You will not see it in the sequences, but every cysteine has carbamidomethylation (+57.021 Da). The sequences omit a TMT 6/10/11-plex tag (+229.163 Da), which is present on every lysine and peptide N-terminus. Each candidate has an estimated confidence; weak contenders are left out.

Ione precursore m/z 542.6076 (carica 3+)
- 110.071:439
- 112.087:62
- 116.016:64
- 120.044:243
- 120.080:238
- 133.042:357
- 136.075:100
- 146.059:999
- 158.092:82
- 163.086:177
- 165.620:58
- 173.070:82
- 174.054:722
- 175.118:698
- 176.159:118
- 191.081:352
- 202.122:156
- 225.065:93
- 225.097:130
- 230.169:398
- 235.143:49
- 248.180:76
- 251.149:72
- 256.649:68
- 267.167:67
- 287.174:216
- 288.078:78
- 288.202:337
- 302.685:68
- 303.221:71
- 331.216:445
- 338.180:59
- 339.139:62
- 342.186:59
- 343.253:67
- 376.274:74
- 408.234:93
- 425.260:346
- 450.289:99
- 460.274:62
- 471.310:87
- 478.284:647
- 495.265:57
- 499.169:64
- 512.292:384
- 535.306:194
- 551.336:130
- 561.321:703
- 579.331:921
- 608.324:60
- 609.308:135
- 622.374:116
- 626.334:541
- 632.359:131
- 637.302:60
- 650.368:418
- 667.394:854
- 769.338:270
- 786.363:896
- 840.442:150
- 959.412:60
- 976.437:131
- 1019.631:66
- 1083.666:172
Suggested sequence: TFTAW[Trp->Kynurenin]CNSHLR (prob. 90%)
Chemical formula: C68[13C]4H109N20[15N]O20S
Error: +1.6 ppm
Share of listed intensity explained: 65%
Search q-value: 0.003
Protein match: Alpha actinin (NEMVEDRAFT_v1g206855, A7S4X0)
Precursor neutral mass: 1624.801 Da
Peak identities: 110.071 imm H, 112.087 imm R-NH3, 120.080 imm F, 133.042 imm C(cam), 158.092 y1-NH3, 175.118 y1, 225.097 int. SH, 230.169 whole tag, 251.149 int. HL, 256.649 y4++, 288.202 y2, 303.221 a1, 331.216 b1, 338.180 int. SHL, 339.139 int. NSH, 408.234 y3-NH3, 425.260 y3, 450.289 a2, 460.274 b2-H2O, 478.284 b2, 495.265 y4-NH3, 499.169 int. CNSH, 512.292 y4, 551.336 a3, 561.321 b3-H2O, 579.331 b3, 608.324 y5-H2O, 609.308 y5-NH3, 622.374 a4, 626.334 y5, 632.359 b4-H2O, 650.368 b4, 769.338 y6-NH3, 786.363 y6, 840.442 b5, 959.412 y7-NH3, 976.437 y7

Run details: Taxonomy: Nematostella vectensis. Experimental condition: material: decellularized mesoglea (extracellular matrix). For digestion, trypsin was used. Instrument used: Q Exactive.